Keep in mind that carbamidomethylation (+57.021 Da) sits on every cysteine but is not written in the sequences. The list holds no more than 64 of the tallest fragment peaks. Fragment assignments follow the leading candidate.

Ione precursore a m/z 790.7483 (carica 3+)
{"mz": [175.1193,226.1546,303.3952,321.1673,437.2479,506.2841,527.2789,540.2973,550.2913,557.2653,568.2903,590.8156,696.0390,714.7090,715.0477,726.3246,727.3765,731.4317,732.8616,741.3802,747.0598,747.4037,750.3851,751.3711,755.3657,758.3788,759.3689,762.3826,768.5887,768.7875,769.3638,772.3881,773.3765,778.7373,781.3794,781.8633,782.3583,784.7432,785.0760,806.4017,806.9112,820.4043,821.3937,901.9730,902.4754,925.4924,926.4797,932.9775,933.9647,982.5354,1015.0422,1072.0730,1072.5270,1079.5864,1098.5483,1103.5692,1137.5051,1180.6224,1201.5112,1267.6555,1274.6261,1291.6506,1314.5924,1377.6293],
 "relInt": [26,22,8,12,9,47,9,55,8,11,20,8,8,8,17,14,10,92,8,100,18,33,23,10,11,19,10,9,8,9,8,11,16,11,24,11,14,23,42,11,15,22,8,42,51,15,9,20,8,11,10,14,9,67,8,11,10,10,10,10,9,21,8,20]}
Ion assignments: y1 at 175.1193, y4 at 506.2841, y6 at 731.4317, y9 at 982.5354, y10 at 1079.5864, y10²⁺ at 540.2973, y11 at 1180.6224, y11²⁺ at 590.8156, y12 at 1267.6555, y19²⁺ at 901.9730, b6 at 568.2903, b13 at 1103.5692, b15 at 1291.6506, b19²⁺ at 820.4043, b21²⁺ at 932.9775, b24²⁺ at 1098.5483, b15-NH3 at 1274.6261, parent-H2O³⁺ at 784.7432, parent-NH3³⁺ at 785.0760, internal-PK at 226.1546, internal-PGGPK at 437.2479, y19²⁺ iso1 at 902.4754
Proposed peptides:
1) MPGGPKPGGGPGLSTPGGHPKPPHR, 0.90
Formula: C104H164N34O28S
Theoretical neutral mass: 2369.2175 Da
Precursor mass error: +2.3 ppm
Intensity explained: 51%
Protein match: Splicing factor, proline- and glutamine-rich (SFPQ, P23246)
Location: 212-236
Neutral mass: 2369.223 Da

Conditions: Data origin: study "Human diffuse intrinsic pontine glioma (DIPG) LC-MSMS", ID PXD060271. The material is from Homo sapiens. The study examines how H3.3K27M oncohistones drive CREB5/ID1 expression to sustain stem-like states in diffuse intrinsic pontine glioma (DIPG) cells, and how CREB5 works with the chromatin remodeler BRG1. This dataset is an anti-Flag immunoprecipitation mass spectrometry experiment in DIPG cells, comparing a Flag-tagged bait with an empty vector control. enzyme=trypsin. Which instrument and fragmentation? Q Exactive HF and HCD.